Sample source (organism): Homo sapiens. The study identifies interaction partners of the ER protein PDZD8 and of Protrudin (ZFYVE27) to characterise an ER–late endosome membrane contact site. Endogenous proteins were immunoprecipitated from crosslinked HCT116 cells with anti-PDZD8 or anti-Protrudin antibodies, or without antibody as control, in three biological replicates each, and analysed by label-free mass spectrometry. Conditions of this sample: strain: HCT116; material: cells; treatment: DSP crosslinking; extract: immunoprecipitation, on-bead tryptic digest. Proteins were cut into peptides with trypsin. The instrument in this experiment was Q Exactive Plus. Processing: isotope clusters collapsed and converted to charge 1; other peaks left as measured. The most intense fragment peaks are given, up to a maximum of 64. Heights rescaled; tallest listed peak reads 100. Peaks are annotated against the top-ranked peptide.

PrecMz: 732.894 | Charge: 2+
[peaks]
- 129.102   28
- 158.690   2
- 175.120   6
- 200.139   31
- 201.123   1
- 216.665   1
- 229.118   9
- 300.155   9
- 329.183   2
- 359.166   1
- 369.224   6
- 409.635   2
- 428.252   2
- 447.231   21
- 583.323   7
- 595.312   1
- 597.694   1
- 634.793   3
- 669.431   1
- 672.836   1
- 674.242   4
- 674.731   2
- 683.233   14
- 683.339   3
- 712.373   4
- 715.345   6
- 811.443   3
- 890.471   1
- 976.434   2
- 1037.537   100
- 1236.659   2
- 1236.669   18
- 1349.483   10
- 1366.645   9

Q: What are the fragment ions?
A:
175.120 y1
200.139 int. AK
201.123 a2
229.118 b2
300.155 b3
329.183 int. EAK
369.224 y3
428.252 b4
583.323 y10 2+
712.373 y6
811.443 y7
1037.537 y9
1236.669 y11

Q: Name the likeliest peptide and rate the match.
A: VEAKPEVQSQPPR
Confidence: firm, 99%
Runners-up: none

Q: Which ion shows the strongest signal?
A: The signal at m/z 1037.537 corresponds to y9, namely the last 9 residues (PEVQSQPPR), charge 1+.

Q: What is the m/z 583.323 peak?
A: The ion at m/z 583.323 is y10 2+, corresponding to the last 10 residues (KPEVQSQPPR), charge 2+.